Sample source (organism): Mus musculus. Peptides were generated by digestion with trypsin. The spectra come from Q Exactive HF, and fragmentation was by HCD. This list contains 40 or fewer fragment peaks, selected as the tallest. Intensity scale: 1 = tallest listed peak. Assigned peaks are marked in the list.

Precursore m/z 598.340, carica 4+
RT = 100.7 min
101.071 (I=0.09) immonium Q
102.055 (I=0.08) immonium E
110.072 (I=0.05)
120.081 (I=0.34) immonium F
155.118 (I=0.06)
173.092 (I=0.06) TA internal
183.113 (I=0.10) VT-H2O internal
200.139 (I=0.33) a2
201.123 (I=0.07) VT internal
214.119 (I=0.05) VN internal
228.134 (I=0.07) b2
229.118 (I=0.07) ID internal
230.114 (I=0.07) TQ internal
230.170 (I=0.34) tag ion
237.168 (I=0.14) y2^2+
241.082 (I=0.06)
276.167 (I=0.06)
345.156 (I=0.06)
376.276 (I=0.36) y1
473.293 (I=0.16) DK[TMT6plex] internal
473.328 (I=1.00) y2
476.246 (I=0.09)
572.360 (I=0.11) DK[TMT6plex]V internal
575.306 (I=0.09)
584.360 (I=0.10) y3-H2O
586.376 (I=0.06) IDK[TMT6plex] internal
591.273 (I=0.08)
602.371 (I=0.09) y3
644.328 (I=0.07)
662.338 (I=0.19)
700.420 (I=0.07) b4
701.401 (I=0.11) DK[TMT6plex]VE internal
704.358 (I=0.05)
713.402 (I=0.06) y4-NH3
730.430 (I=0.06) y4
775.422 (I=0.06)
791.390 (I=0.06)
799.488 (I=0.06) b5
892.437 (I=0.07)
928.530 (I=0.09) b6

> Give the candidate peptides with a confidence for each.
NIDK[TMT6plex]VEVTAVNFTQEPK[TMT6plex] (confidence 99%)

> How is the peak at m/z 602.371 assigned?
At m/z 602.371: y3, corresponding to the last 3 residues (EPK), charge 1+.

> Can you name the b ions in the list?
b2, b4, b5 and b6.

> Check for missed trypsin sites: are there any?
Missed sites: 1, after K4.